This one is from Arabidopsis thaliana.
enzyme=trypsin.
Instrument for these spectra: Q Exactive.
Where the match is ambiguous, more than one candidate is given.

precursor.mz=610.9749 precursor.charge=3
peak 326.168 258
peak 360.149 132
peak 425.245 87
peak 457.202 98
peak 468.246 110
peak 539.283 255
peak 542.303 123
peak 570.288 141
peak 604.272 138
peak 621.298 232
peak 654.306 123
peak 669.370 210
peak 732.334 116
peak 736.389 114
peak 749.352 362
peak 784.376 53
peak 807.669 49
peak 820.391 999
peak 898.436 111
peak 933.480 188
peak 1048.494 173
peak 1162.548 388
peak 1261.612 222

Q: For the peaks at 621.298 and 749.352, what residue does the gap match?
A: Here the gap is 128.054, a match for glutamine (Q) with its residue mass of 128.059.

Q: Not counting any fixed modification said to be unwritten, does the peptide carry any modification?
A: Yes, it has oxidation on H12.

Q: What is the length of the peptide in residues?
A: Peptide length = 16 residues.

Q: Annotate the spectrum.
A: 468.246 [y4] | 621.298 [y5] | 749.352 [y6] | 820.391 [y7] | 933.480 [y8] | 1048.494 [y9] | 1162.548 [y10] | 1261.612 [y11] | 736.389 [y13^2] | 570.288 [b5] | 669.370 [b6] | 898.436 [b8] | 604.272 [y5-17] | 732.334 [y6-17] | 542.303 [a5] | 326.168 [int IDP] | 539.283 [int PLVND]

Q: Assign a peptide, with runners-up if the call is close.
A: MIDPLVNDLAQH[+15.9949]YTGK [probable]